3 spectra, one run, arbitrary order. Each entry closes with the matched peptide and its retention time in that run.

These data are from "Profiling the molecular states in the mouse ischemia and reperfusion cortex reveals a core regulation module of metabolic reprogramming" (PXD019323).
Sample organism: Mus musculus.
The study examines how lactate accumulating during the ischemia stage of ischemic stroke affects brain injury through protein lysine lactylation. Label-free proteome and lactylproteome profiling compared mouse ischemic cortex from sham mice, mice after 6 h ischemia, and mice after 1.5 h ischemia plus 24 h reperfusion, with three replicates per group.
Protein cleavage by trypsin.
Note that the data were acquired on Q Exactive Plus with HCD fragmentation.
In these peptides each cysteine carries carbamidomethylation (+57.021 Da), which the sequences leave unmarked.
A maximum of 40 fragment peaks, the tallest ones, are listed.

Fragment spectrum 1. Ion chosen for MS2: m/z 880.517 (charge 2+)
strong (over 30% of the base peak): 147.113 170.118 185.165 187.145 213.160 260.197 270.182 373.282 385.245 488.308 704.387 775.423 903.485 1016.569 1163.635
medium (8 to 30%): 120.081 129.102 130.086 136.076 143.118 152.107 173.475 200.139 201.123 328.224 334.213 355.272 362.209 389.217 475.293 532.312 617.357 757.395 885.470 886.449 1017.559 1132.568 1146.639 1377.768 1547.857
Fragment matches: 147.113 [y1], 260.197 [y2], 373.282 [y3], 488.308 [y4], 617.357 [y5], 704.387 [y6], 775.423 [y7], 903.485 [y8], 1016.569 [y9], 1163.635 [y10], 1377.768 [y11], 1547.857 [y13], 213.160 [b2], 270.182 [b3], 129.102 [y1-18], 130.086 [y1-17], 355.272 [y3-18], 885.470 [y8-18], 886.449 [y8-17], 185.165 [a2], 328.224 [int(LK[hydroxyisobutyryl])], 334.213 [int(K[hydroxyisobutyryl]F-28)], 362.209 [int(K[hydroxyisobutyryl]F)], 385.245 [int(GLK[hydroxyisobutyryl])], 389.217 [int(FLQ)], 475.293 [int(LK[hydroxyisobutyryl]F)], 532.312 [int(GLK[hydroxyisobutyryl]F)], 120.081 [F immonium]
Top candidate: LVGLK[hydroxyisobutyryl]FLQASEDLLK
Probability: 90%
RT (min): 48.5

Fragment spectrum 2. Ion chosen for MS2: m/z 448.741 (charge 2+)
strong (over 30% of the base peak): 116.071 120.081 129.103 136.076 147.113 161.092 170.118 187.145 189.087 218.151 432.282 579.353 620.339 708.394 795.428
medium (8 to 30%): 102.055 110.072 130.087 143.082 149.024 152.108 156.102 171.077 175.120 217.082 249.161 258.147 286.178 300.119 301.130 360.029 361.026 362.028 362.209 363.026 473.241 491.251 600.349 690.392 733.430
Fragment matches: 147.113 [y1], 218.151 [y2], 432.282 [y3], 579.353 [y4], 708.394 [y5], 795.428 [y6], 189.087 [b2], 129.103 [y1-18], 130.087 [y1-17], 171.077 [b2-18], 300.119 [b3-18], 161.092 [a2], 217.082 [int(SE)], 286.178 [int(K[hydroxyisobutyryl]A)], 362.209 [int(FK[hydroxyisobutyryl])], 473.241 [int(EFK[hydroxyisobutyryl]-18)], 491.251 [int(EFK[hydroxyisobutyryl])], 102.055 [E immonium], 120.081 [F immonium]
Top candidate: TSEFK[hydroxyisobutyryl]AK
Probability: 90%
RT (min): 9.0

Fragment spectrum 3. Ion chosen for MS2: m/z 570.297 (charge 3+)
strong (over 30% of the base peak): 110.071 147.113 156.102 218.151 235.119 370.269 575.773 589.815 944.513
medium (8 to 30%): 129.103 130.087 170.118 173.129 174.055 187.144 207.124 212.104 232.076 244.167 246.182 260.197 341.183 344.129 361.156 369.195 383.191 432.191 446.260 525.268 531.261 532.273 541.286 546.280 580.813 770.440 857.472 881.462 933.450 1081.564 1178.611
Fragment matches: 147.113 [y1], 246.182 [y2], 446.260 [y4], 770.440 [y7], 857.472 [y8], 944.513 [y9], 1081.564 [y10], 541.286 [y10^2], 1178.611 [y11], 589.815 [y11^2], 361.156 [b2], 432.191 [b3], 531.261 [b4], 383.191 [b6^2], 575.773 [b10^2], 129.103 [y1-18], 130.087 [y1-17], 532.273 [y10-18^2], 580.813 [y11-18^2], 344.129 [b2-17], 173.129 [a1], 207.124 [int(PH-28)], 212.104 [int(PN)], 232.076 [int(CA)], 235.119 [int(PH)], 525.268 [int(PNLAE)], 110.071 [H immonium]
Top candidate: K[Lactyl]CAVPHSSPNLAEVK
Probability: 90%
RT (min): 16.0